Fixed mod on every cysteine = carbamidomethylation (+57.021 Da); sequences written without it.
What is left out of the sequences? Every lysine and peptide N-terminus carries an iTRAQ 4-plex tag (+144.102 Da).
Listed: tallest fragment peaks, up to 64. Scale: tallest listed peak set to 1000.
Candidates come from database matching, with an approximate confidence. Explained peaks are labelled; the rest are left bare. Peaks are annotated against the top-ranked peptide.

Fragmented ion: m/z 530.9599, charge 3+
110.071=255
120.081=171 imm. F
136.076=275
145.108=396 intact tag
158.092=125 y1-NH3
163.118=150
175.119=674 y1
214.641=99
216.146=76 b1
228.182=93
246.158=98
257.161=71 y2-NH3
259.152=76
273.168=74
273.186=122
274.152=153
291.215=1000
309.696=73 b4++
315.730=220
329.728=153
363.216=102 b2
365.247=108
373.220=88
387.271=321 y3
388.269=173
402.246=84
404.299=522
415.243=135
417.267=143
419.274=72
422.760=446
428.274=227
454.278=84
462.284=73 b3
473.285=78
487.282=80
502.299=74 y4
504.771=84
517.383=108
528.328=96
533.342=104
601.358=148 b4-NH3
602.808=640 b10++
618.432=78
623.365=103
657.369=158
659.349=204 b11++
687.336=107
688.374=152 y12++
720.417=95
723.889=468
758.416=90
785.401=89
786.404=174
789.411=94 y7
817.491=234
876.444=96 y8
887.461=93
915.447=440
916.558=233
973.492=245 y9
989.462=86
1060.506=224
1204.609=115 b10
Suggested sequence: AFVRPSGTEDIVR (secure, 99%)
Mass error: -4.3 ppm | Matched intensity: 32% | Bonds covered: 10 of 12 | Taxon: Mus musculus | Residues the ladder does not order: G7-E9

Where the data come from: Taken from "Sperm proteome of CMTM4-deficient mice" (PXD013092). Sample: Mus musculus. The sample: material: sperm; itraq mix: Cmtm4 knockout and wild type. The sample was digested using trypsin. Instrument | Q Exactive.